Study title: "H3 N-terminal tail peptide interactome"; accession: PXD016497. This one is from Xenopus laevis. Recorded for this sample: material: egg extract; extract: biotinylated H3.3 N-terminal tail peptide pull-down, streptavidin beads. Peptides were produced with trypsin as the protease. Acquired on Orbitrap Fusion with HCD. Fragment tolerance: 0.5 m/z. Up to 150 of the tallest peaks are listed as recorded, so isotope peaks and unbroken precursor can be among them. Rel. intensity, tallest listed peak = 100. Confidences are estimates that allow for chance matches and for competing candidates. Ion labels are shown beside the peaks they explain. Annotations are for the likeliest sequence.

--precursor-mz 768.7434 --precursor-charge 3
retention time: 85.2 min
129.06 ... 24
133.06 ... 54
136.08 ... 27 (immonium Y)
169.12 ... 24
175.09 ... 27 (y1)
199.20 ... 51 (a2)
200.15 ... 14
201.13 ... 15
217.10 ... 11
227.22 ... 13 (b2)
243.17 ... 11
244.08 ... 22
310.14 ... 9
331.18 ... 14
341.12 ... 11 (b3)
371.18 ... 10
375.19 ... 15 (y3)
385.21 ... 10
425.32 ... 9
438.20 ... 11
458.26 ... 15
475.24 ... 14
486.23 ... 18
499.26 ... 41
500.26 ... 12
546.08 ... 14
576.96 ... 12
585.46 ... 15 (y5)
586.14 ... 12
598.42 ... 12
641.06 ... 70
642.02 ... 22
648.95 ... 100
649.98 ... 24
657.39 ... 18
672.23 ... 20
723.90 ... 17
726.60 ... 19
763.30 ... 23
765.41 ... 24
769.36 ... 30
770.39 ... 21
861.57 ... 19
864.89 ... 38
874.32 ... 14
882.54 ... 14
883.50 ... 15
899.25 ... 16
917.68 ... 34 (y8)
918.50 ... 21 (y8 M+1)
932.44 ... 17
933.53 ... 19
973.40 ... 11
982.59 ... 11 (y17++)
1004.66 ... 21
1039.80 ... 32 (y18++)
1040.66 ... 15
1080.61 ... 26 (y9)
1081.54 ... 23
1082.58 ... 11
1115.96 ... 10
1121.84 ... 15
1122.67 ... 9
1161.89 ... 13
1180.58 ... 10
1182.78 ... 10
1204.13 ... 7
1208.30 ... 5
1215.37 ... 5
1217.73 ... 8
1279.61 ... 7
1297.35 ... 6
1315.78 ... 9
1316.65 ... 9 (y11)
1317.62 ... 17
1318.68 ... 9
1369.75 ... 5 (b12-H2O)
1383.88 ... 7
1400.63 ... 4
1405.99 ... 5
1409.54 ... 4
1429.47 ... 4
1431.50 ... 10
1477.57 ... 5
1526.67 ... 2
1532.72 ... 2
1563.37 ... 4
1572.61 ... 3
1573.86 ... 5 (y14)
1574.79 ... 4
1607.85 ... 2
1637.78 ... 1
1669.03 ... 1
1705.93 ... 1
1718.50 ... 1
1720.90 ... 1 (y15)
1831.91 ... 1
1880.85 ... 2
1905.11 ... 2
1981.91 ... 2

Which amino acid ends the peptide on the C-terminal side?
R, arginine.

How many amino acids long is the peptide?
Number of residues: 20.

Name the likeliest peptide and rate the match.
ILNENFGSIHVYFGQPLSLR, high, 99%

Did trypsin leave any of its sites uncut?
Zero.

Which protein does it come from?
Dihydroxyacetone phosphate acyltransferase (gnpat.S, A0A8J0VC43), residues 303 to 322 (not unique: other genes encoding it, 2).

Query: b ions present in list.
b2 and b3.

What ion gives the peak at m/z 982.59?
The m/z 982.59 peak is y17++, meaning the last 17 residues (ENFGSIHVYFGQPLSLR), charge 2+.